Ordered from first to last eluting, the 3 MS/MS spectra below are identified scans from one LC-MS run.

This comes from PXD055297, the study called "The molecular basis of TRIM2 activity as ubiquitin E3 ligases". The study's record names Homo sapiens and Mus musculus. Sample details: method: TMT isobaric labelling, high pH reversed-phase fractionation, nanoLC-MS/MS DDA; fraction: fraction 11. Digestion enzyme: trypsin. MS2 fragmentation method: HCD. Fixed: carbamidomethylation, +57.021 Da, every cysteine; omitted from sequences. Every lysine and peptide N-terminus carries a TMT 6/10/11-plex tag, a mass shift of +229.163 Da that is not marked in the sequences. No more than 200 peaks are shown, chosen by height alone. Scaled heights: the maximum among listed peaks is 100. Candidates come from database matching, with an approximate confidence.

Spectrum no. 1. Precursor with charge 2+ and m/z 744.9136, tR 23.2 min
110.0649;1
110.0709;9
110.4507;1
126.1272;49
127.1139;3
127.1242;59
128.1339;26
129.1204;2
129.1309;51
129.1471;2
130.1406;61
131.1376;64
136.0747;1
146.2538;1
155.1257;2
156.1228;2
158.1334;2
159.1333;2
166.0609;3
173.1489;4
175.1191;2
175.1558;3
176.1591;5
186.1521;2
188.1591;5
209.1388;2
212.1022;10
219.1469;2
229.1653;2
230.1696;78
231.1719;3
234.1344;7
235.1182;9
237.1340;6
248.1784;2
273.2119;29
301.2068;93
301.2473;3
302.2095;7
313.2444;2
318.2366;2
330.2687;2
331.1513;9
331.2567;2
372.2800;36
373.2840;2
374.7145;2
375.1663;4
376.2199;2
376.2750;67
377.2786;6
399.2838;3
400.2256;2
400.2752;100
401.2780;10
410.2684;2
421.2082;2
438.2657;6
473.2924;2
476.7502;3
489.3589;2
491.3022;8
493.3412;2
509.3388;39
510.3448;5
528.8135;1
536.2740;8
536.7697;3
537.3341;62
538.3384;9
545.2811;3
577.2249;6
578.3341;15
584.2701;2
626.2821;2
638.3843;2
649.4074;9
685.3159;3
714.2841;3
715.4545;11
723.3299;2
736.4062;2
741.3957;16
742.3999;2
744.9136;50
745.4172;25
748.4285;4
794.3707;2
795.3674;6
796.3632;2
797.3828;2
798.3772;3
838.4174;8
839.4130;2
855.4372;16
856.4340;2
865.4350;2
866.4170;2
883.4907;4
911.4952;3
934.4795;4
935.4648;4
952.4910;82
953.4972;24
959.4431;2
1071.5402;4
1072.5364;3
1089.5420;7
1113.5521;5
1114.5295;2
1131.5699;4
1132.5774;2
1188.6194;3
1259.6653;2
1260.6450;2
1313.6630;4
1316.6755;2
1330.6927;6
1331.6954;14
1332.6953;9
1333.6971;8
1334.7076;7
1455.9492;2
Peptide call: AVHPNYSDK
Confidence: 99%
Mods: only the fixed ones; Elemental formula: C61[13C]8H107N15[15N]2O19; Intensity explained: 85%; Residues whose order the peaks leave open: none
Identified fragments:
immonium H 110.0709
reporter 126.1272
reporter 127.1242
reporter 128.1339
reporter 129.1309
reporter 130.1406
reporter 131.1376
immonium Y 136.0747
internal VH-CO 209.1388
internal PN 212.1022
cleaved tag 230.1696
cleaved tag isotope 231.1719
internal HP 235.1182
internal VH 237.1340
a1+ 273.2119
b1+ 301.2068
b1+ isotope 302.2095
a2+ 372.2800
a2+ isotope 373.2840
b5++ 374.7145
internal PNY 375.1663
y1+ 376.2750
y1+ isotope 377.2786
b2+ 400.2752
b2+ isotope 401.2780
y2-H2O+ 473.2924
y6++ 476.7502
y2+ 491.3022
a3+ 509.3388
a3+ isotope 510.3448
y7-H2O++ 536.2740
b3+ 537.3341
b3+ isotope 538.3384
y7++ 545.2811
internal PNYSD 577.2249
y3+ 578.3341
precursor-NH3++ 736.4062
y4+ 741.3957
y4+ isotope 742.3999
precursor++ 744.9136
precursor++ isotope 745.4172
b5+ 748.4285
y5-NH3+ 838.4174
y5-NH3+ isotope 839.4130
y5+ 855.4372
y5+ isotope 856.4340
b6+ 911.4952
y6-H2O+ 934.4795
y6-NH3+ 935.4648
y6+ 952.4910
y6+ isotope 953.4972
y7-H2O+ 1071.5402
y7-H2O+ isotope 1072.5364
y7+ 1089.5420
b8+ 1113.5521
y8+ 1188.6194

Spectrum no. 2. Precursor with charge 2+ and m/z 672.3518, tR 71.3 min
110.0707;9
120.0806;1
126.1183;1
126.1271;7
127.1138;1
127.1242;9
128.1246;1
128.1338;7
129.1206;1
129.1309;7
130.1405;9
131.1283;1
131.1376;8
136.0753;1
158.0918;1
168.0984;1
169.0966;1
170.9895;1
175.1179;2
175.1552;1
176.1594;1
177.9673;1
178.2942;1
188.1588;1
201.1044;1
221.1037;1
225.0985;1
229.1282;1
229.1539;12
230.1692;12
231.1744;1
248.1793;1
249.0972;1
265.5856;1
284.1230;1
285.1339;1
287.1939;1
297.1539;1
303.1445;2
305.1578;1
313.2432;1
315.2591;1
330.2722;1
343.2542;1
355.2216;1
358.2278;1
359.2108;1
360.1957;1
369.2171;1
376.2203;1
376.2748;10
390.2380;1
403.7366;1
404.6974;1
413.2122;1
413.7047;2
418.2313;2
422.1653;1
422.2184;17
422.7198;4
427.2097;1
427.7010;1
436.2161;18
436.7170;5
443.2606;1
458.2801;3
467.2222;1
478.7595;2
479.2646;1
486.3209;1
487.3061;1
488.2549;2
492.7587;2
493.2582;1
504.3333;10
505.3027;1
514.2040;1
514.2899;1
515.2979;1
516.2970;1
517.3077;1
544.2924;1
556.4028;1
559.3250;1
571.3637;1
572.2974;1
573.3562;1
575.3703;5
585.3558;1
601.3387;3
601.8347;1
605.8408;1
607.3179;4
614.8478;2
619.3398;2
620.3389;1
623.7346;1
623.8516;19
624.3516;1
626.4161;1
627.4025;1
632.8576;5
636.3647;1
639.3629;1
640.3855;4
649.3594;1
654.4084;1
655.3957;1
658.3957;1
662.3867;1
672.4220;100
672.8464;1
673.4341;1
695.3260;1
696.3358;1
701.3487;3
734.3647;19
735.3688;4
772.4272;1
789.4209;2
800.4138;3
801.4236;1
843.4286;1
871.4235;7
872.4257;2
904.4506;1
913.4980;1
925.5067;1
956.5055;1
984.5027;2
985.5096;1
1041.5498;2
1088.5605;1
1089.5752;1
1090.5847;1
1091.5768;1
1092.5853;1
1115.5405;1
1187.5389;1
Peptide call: QFNDHLMPL
Confidence: 98%
Mods: only the fixed ones; Elemental formula: C58[13C]4H95N14[15N]O16S; Intensity explained: 36%; Residues whose order the peaks leave open: P8-L9
Identified fragments:
immonium H 110.0707
immonium F 120.0806
reporter 126.1183
reporter 126.1271
reporter 127.1242
reporter 128.1246
reporter 128.1338
reporter 129.1309
reporter 130.1405
reporter 131.1376
y2+ 229.1539
cleaved tag 230.1692
cleaved tag isotope 231.1744
b1+ 358.2278
y3+ 360.1957
b5-H2O++ 427.2097
b5-NH3++ 427.7010
b5++ 436.2161
b5++ isotope 436.7170
b6++ 492.7587
b6++ isotope 493.2582
b2+ 505.3027
internal FNDH 514.2040
b3+ 619.3398
b3+ isotope 620.3389
b4+ 734.3647
b4+ isotope 735.3688
a5+ 843.4286
b5+ 871.4235
b5+ isotope 872.4257
b6+ 984.5027
b6+ isotope 985.5096
b7+ 1115.5405

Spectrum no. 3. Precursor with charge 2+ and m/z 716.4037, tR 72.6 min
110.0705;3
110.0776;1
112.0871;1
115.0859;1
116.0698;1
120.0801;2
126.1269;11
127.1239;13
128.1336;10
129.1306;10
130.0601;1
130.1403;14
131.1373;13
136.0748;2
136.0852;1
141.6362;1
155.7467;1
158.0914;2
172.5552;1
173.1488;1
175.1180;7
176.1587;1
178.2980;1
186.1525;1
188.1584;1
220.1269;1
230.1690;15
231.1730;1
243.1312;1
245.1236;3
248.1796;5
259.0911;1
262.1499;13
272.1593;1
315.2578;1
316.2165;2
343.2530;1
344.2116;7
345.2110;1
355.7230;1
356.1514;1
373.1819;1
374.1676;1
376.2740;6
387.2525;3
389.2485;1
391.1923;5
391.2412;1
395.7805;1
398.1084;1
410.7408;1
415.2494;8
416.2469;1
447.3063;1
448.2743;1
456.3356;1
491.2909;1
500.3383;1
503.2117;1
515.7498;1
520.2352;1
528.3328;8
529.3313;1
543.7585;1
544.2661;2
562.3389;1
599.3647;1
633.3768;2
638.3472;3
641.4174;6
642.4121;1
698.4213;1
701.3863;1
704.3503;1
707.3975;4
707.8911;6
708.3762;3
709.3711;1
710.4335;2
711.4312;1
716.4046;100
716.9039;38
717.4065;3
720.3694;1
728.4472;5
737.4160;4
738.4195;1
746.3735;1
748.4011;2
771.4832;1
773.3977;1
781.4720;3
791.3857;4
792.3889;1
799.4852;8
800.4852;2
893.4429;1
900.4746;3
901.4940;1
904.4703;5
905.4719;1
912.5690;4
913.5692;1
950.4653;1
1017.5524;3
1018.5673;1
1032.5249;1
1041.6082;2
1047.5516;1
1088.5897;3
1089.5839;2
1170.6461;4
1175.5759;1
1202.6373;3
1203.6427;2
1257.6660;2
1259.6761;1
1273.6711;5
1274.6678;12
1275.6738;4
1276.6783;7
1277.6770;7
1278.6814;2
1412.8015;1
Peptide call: NALLSAIEESR
Confidence: 99%
Mods: only the fixed ones; Elemental formula: C58[13C]4H107N16[15N]O21; Intensity explained: 75%; Residues whose order the peaks leave open: none
Identified fragments:
immonium R-NH3 112.0871
reporter 126.1269
reporter 127.1239
reporter 128.1336
reporter 129.1306
reporter 130.1403
reporter 131.1373
y1-NH3+ 158.0914
y1+ 175.1180
cleaved tag 230.1690
cleaved tag isotope 231.1730
internal IE 243.1312
y2-NH3+ 245.1236
internal EE 259.0911
y2+ 262.1499
internal LSA 272.1593
a1+ 316.2165
b1+ 344.2116
y3-H2O+ 373.1819
y3-NH3+ 374.1676
a2+ 387.2525
y3+ 391.1923
b2+ 415.2494
a3+ 500.3383
y4-NH3+ 503.2117
y4+ 520.2352
b3+ 528.3328
b3+ isotope 529.3313
b4+ 641.4174
y6+ 704.3503
precursor-H2O++ 707.3975
precursor-NH3++ 707.8911
b5-H2O+ 710.4335
b5-H2O+ isotope 711.4312
precursor++ 716.4046
precursor++ isotope 716.9039
precursor++ 2nd isotope 717.4065
b5+ 728.4472
b6-H2O+ 781.4720
y7+ 791.3857
y7+ isotope 792.3889
b6+ 799.4852
b6+ isotope 800.4852
y8+ 904.4703
y8+ isotope 905.4719
b7+ 912.5690
b7+ isotope 913.5692
y9+ 1017.5524
b8+ 1041.6082
y10+ 1088.5897
y10+ isotope 1089.5839
b9+ 1170.6461